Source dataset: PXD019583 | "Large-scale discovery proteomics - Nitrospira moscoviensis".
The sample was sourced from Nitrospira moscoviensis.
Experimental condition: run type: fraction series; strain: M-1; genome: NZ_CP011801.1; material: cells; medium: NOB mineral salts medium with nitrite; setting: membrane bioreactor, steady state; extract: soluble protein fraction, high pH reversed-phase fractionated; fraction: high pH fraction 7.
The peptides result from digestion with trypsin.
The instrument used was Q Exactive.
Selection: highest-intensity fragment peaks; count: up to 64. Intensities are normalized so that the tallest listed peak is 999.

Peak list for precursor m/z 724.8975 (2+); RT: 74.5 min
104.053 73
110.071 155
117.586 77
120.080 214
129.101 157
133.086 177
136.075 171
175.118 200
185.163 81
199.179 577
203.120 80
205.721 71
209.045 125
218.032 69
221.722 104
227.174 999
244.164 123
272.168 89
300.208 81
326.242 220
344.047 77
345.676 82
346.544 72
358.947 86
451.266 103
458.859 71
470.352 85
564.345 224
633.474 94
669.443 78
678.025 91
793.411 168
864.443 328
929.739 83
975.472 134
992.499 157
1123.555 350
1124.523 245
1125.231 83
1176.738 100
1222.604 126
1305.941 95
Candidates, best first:
1) LLVMQANDILYR 99%
PTMs: none | Calculated monoisotopic mass: 1447.7857 Da | Precursor error: -3.6 ppm | Explained intensity: 57% | Backbone bonds with an ion: 8 of 11 | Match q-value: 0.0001 | Protein's organism: Nitrospira moscoviensis
Fragment annotation:
imm M	104.053
imm Y	136.075
y1+	175.118
a2+	199.179
b2+	227.174
b3+	326.242
y3+	451.266
y4+	564.345
y6+	793.411
y7+	864.443
y8-NH3+	975.472
y8+	992.499
y9+	1123.555
y10+	1222.604